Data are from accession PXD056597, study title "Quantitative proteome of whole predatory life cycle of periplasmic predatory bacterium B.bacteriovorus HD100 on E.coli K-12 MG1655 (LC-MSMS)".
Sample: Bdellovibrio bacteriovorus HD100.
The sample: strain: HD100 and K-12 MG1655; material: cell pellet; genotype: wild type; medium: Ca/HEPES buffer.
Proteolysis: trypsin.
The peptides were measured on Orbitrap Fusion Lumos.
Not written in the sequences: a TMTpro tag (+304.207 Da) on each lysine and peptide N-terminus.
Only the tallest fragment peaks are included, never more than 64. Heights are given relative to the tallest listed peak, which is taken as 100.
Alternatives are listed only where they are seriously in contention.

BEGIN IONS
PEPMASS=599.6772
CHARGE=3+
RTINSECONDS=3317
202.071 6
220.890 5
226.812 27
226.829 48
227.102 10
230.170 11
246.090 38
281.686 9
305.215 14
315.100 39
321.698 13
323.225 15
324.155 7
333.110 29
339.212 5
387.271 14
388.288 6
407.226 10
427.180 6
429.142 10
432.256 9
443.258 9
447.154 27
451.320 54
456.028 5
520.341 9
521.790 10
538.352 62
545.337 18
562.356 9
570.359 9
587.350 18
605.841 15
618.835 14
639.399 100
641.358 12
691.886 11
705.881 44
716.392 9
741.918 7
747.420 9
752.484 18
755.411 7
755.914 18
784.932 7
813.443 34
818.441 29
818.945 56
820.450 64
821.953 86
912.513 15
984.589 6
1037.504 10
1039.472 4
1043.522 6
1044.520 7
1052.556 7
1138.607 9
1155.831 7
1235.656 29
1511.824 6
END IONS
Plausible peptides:
- TRPPEVPEAEVLR, probability 0.99
Mods: only the fixed ones | Formula: C73[13C]7H134N20[15N]2O24 | Precursor mass error: -1.1 ppm | Organism: Bdellovibrio bacteriovorus | Observed mass: 1796.010 Da | Order taken from the database: T1-R2, P4-E5, L12-R13
Identified fragments: 387.271 [y(3) +VLR]; 587.350 [y(5) +AE]; 716.392 [y(6) +E]; 813.443 [y(7) +P]; 407.226 [y(7)^2]; 912.513 [y(8) +V]; 1138.607 [y(10) +PE]; 1235.656 [y(11) +P]; 562.356 [b(2) +TR]; 281.686 [b(2)^2]; 443.258 [b(5)^2 +PPE]; 605.841 [b(8)^2 +VPE]; 641.358 [b(9)^2 +A]; 705.881 [b(10)^2 +E]; 755.411 [b(11)^2 +V]; 545.337 [b(2)-NH3]; 321.698 [b(3)-NH3^2]; 324.155 [int PPE]; 427.180 [int PEAE]; 305.215 [whole tag]